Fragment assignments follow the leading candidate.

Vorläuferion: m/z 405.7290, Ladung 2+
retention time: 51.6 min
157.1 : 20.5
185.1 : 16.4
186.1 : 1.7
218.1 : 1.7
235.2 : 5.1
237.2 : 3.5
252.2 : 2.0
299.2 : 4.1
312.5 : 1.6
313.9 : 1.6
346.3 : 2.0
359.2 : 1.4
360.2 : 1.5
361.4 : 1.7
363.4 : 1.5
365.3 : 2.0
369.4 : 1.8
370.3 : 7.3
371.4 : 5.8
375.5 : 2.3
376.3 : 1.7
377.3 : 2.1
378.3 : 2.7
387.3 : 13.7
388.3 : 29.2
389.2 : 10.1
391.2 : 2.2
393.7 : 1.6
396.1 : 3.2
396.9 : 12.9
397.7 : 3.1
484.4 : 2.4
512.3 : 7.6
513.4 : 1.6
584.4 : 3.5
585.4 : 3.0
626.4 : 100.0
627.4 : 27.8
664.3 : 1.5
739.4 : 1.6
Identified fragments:
218.1 y2+ +AK
365.3 y3+ +F
512.3 y4+ +F
626.4 y5+ +N
370.3 y6++ +I
185.1 b2+ +AI
299.2 b3+ +N
157.1 a2+
396.9 p-H2O++
513.4 y4+ 13C
627.4 y5+ 13C
Putative peptide: AINFFAK, probability 0.99
Modified residues: none
Elemental formula: C40H59N9O9
Monoisotopic mass: 809.4436 Da
Backbone bonds with an ion: 5 of 6
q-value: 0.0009
Protein match: Phosphatidylglycerol lysyltransferase (mprF, A0AAX3GZP9)
Species: Clostridioides difficile
Residues the ladder does not order: A6-K7

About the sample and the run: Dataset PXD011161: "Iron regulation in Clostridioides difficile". The biological material was derived from Clostridioides difficile 050-P50-2011. The sample: material: cells (cytoplasmic proteome); genotype: wild type; treatment: low iron; dose: 0.2 µM iron; time: exponential growth phase; medium: Clostridium difficile minimal medium (CDMM). Digestion: trypsin. Acquired on LTQ Orbitrap Elite with CID. Low-resolution MS/MS; allow 0.5 m/z on fragment masses.